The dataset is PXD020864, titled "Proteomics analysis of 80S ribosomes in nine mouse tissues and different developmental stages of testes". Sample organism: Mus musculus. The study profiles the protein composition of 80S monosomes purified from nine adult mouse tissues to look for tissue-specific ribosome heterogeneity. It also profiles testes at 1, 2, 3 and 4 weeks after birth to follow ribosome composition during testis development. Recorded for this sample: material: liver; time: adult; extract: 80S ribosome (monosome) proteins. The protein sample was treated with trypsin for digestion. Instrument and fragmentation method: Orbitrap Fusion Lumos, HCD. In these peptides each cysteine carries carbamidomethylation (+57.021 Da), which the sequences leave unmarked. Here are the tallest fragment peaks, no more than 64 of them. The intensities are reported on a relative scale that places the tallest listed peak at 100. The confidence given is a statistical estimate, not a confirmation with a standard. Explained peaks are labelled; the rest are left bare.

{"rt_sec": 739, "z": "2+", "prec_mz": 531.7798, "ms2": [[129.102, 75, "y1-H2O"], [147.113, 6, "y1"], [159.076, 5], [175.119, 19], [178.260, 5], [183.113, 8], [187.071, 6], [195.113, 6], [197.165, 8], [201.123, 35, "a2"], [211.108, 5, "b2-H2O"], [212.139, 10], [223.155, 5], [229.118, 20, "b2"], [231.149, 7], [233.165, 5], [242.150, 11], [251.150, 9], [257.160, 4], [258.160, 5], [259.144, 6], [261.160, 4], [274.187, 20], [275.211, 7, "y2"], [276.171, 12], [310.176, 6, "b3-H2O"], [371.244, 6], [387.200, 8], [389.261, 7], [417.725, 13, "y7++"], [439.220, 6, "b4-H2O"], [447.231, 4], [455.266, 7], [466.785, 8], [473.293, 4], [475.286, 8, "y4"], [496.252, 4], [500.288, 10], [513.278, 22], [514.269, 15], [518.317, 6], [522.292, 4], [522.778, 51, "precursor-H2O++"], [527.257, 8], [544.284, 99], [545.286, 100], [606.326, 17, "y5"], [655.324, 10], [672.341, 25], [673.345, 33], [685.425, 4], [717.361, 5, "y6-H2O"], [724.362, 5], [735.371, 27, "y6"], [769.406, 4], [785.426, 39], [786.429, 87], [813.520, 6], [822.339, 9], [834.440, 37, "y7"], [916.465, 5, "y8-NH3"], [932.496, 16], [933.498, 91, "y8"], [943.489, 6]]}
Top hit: EVVEMAEKK
Confidence in the match: very strong
Could also be: -
Molecular formula: C45H79N11O16S; Precursor mass error: +2.2 ppm; Backbone bonds with an ion: 7 of 8; Protein: Phytanoyl-CoA dioxygenase, peroxisomal (Phyh, O35386); Residues: 303-311; Order not fixed by the main ion series: A6-E7
Probable co-eluting peptide: KFLQPGSQR, 2+, precursor 530.80. Ions: 175.119 y1 | 276.171 b2 | 447.231 y4 | 544.284 y5 | 672.341 y6 | 785.426 y7 | 932.496 y8